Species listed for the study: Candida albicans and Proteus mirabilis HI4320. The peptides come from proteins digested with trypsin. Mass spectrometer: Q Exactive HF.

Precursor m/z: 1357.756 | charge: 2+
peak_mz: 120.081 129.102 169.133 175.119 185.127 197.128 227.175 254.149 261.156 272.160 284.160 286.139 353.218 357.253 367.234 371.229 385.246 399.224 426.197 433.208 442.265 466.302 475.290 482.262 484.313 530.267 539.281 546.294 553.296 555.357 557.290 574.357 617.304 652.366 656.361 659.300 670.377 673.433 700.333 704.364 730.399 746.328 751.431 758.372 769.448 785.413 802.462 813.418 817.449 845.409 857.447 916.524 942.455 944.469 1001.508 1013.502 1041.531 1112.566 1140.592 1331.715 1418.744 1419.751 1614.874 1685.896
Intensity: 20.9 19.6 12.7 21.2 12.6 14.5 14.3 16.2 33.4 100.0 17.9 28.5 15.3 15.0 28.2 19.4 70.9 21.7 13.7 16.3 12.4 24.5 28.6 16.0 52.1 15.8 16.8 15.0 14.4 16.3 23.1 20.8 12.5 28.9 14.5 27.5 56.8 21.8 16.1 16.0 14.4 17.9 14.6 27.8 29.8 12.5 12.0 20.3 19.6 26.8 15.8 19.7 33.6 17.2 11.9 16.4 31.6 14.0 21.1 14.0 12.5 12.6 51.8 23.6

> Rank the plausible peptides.
* SALLVADVFIAPVSPTSMLEVVTLNK [near certain, 99%]

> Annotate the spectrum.
272.160 -> b(3); 385.246 -> b(4); 670.377 -> b(7); 484.313 -> b(5); 1614.874 -> y(15); 261.156 -> y(2); 769.448 -> b(8); 652.366 -> b(7)-18; 475.290 -> y(4); 286.139 -> int. VAD; 367.234 -> b(4)-18; 466.302 -> b(5)-18; 1685.896 -> y(16); 673.433 -> y(6); 399.224 -> int. LVAD; 120.081 -> imm. F; 574.357 -> y(5); 916.524 -> b(9); 129.102 -> y(1)-18; 284.160 -> int. PVS; 555.357 -> b(6); 433.208 -> int. ADVF; 254.149 -> b(3)-18; 482.262 -> int. PVSPT; 530.267 -> int. PTSML; 357.253 -> a(4); 751.431 -> b(8)-18; 197.128 -> int. PV; 227.175 -> int. LL; 1331.715 -> y(12); 169.133 -> int. PV-28; 185.127 -> int. AL; 1419.751 -> y(13) isotope; 1418.744 -> y(13); 802.462 -> y(7)

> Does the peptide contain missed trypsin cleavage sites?
No.

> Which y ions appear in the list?
y2, y4, y5, y6, y7, y12, y13, y15 and y16.

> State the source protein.
Plasmid stability/partitioning protein (PMIP34, B1VJ75, Proteus mirabilis), residues 96 to 121.